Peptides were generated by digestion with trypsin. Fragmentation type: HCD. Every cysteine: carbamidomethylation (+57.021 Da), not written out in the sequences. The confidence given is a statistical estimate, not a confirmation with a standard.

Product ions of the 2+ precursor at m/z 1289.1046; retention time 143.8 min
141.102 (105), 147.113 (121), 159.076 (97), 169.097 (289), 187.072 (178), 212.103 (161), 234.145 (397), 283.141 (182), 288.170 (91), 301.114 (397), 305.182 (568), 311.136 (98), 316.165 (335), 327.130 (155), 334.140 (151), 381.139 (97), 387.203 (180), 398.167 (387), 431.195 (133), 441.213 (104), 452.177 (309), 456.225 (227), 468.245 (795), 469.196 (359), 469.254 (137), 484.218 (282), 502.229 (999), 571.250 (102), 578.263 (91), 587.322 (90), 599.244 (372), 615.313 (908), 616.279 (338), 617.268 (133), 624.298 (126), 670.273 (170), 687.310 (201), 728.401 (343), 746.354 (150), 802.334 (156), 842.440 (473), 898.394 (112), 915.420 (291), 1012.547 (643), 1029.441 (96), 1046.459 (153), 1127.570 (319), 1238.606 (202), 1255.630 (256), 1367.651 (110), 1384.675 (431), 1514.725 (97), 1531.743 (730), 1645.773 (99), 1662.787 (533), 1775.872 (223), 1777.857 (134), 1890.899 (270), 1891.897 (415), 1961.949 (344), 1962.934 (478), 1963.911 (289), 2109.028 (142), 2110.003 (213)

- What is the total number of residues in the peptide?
  A total of 23 residues.

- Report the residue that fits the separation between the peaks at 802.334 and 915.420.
  The spacing of 113.086 matches leucine or isoleucine (L/I), whose residue mass is 113.084.

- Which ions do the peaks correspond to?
  141.102 = PA-CO internal, 147.113 = y1, 159.076 = a2, 169.097 = PA internal, 187.072 = b2, 212.103 = NP internal, 234.145 = y2, 283.141 = ANP internal, 301.114 = b3, 305.182 = y3, 316.165 = PAF internal, 334.140 = FAD internal, 381.139 = b4-NH3, 387.203 = PAFA internal, 398.167 = b4, 431.195 = ADLM internal, 452.177 = b5-NH3, 468.245 = y4, 502.229 = PAFAD internal, 599.244 = b6-NH3, 615.313 = y5, 616.279 = b6, 687.310 = b7, 728.401 = y6, 802.334 = b8, 842.440 = y7, 898.394 = b9-NH3, 915.420 = b9, 1012.547 = y9, 1029.441 = b10-NH3, 1046.459 = b10, 1127.570 = y10, 1238.606 = y11-NH3, 1255.630 = y11, 1367.651 = y12-NH3, 1384.675 = y12, 1514.725 = y13-NH3, 1531.743 = y13, 1662.787 = y14, 1775.872 = y15, 1890.899 = y16, 1891.897 = y16 iso1

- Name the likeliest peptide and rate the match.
  DANPAFADLMFEQN[Deamidated]GLNLFYASK (prob. 99%)